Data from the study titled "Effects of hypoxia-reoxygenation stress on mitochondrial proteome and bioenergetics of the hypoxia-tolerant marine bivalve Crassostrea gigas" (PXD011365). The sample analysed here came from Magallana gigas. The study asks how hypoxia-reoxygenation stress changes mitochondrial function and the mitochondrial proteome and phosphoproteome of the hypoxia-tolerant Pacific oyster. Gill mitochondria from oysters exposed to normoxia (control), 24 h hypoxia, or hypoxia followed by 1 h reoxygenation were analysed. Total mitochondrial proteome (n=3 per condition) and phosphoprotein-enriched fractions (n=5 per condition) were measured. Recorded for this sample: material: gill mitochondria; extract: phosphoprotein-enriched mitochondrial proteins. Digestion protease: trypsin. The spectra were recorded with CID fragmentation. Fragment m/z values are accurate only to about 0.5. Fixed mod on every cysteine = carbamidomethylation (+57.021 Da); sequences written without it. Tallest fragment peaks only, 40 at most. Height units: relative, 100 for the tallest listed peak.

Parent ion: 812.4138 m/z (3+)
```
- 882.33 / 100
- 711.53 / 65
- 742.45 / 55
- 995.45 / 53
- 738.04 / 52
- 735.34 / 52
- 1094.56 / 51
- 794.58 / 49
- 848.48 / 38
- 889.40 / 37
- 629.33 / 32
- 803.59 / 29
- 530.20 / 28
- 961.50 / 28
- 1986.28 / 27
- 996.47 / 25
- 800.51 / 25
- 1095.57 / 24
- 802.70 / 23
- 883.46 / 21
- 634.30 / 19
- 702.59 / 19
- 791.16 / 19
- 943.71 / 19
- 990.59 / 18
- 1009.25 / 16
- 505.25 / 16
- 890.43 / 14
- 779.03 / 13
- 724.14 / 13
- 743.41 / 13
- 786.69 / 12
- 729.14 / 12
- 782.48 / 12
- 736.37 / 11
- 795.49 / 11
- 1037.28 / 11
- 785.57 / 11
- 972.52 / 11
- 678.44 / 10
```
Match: DFTEEQLKAGQNIIGLQMGTNK (0.90)
Mods: none
Monoisotopic mass: 2434.2162 Da
Precursor mass error: +1.4 ppm
Bond coverage: 8 of 21
Observed mass: 2434.220 Da
Stretches of unproven order: D1-E4, E5-L7, K8-I13, G19-K22
Assignments: y6 678.44, b13-H2O++ 729.14, b13++ 738.04, b14-H2O++ 785.57, y15++ 786.69, y7 791.16, b14++ 794.58, y8 848.48, b17++ 943.71, y9 961.50, y18++ 972.52, b18++ 1009.25